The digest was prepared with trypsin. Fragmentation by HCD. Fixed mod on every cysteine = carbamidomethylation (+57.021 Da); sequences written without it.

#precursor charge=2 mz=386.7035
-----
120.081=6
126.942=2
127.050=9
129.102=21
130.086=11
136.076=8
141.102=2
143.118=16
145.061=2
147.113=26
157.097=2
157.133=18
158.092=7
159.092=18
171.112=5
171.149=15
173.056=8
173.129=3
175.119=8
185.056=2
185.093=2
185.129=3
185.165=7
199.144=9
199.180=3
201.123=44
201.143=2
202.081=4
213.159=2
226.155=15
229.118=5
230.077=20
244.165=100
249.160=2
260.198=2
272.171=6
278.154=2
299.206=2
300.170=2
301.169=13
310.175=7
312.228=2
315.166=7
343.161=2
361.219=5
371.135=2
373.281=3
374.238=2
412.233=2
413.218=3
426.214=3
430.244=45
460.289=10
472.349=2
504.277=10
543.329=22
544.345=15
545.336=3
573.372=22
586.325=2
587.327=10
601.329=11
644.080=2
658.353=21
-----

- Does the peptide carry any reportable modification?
  Nope.

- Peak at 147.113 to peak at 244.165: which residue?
  With a residue mass of 97.053, proline (P) matches the gap of 97.052.

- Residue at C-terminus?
  The residue is lysine (K).

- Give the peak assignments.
  y_2 at 244.165 | y_3 at 430.244 | internal DI-CO at 201.123 | y_1 at 147.113 | y_4 at 543.329 | y_1-H2O at 129.102 | y_5 at 658.353 | b_3 at 230.077 | immonium W at 159.092 | y_2-H2O at 226.155 | y_1-NH3 at 130.086 | internal GD at 173.056 | a_4 at 315.166 | y_4^2 at 272.171 | internal DI at 229.118 | a_3 at 202.081 | y_3-NH3 at 413.218 | b_4 at 343.161 | internal GD-CO at 145.061 | y_3-H2O at 412.233 | internal IW at 300.170

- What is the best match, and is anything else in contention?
  GGDIWPK
Match confidence: 98%

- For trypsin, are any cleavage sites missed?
  No, none.

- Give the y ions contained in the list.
  y1, y2, y3, y4 and y5.

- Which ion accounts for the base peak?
  Identity of m/z 244.165: y_2 - the last 2 residues (PK), charge 1+.